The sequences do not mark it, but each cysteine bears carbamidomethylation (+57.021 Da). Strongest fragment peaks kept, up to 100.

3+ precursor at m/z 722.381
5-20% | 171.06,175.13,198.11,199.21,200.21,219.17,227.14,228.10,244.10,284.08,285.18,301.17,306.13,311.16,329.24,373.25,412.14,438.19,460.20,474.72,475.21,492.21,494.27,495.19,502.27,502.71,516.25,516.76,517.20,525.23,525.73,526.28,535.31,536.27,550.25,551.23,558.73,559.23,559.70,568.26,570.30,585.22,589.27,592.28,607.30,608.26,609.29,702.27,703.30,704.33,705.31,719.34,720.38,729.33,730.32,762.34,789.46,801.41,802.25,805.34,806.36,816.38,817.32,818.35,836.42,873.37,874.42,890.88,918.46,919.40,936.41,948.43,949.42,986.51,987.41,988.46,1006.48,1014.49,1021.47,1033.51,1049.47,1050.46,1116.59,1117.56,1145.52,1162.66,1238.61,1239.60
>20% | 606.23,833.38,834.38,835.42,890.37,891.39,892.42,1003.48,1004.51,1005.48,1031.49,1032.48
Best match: LLGHNGEINTLLGNINWMR (near certain, 99%)
Explained intensity: 50% | Bond coverage: 15 of 18 | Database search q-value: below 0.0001 | Protein's organism: Trichodesmium erythraeum | Order taken from the database: H4-N5, E7-I8
Marked peaks: 175.13 y1, 306.13 y2, 492.21 y3, 606.23 y4, 719.34 y5, 833.38 y6, 890.37 y7, 1003.48 y8, 1116.59 y9, 559.23 y9 2+, 227.14 b2, 284.08 b3, 535.31 b5, 592.28 b6, 834.38 b8, 948.43 b9, 474.72 b9 2+, 1049.47 b10, 525.23 b10 2+, 1162.66 b11, 702.27 y5-NH3, 704.33 b7-NH3, 817.32 b8-NH3, 1031.49 b10-H2O, 1032.48 b10-NH3, 516.25 b10-H2O 2+, 1145.52 b11-NH3, 199.21 a2, 806.36 a8, 873.37 y7-NH3 or y15 2+, 705.31 b7-NH3 iso1, 720.38 y5 iso1, 818.35 b8-NH3 iso1, 835.42 b8 iso1, 949.42 b9 iso1, 1033.51 b10-NH3 iso1, 1050.46 b10 iso1

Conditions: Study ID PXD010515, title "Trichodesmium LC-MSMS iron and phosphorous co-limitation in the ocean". Biological source: Trichodesmium erythraeum IMS101. Conditions of this sample: strain: IMS101. Protease: trypsin. Mass spectrometer: Orbitrap Fusion. Expect fragment mass errors of up to 0.5 m/z.